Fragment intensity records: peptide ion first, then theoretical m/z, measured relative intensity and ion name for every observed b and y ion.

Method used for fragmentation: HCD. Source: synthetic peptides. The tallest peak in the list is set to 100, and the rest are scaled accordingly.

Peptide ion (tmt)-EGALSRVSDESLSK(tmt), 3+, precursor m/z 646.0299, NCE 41
(359.213,35) b1; (376.276,63) y1; (416.234,18) b2; (422.248,22) b6++; (463.308,76) y2
(487.271,67) b3; (515.298,6) b8++; (572.812,100) b9++; (576.392,28) y3; (600.355,63) b4
(637.333,14) b10++; (663.424,46) y4; (680.849,14) b11++; (687.387,22) b5; (725.409,6) y11++
(737.391,5) b12++; (760.928,3) y12++; (780.907,10) b13++; (789.438,29) y13++; (792.466,51) y5
(843.489,5) b6; (907.493,12) y6; (994.525,26) y7; (1093.594,11) y8; (1144.616,10) b9
(1273.659,3) b10

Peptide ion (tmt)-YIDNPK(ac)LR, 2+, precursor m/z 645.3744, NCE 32
(175.119,68) y1; (393.234,46) b1; (506.318,17) b2; (555.361,14) y4; (621.345,90) b3
(669.404,100) y5; (735.387,32) b4; (784.431,13) y6; (832.440,7) b5; (897.515,10) y7
(1002.546,6) b6

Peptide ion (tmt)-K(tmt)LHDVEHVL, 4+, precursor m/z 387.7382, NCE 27
(132.102,6) y1; (231.170,4) y2; (279.862,5) b3+++; (294.218,5) b1++; (318.204,12) b4+++
(350.760,19) b2++; (351.227,2) b5+++; (368.229,2) y3; (394.241,10) b6+++; (419.289,9) b3++
(439.927,45) b7+++; (472.950,2) b8+++; (476.803,26) b4++; (497.272,3) y4; (526.337,13) b5++
(590.858,100) b6++; (596.340,2) y5; (659.388,6) b7++; (711.367,2) y6

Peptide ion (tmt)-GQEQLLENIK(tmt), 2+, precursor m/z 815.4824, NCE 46
(287.192,39) b1; (376.276,41) y1; (415.250,44) b2; (489.360,13) y2; (544.293,72) b3
(603.403,11) y3; (672.351,100) b4; (732.445,7) y4; (785.435,37) b5; (845.529,4) y5
(898.520,13) b6; (958.613,2) y6; (1027.562,8) b7; (1141.605,4) b8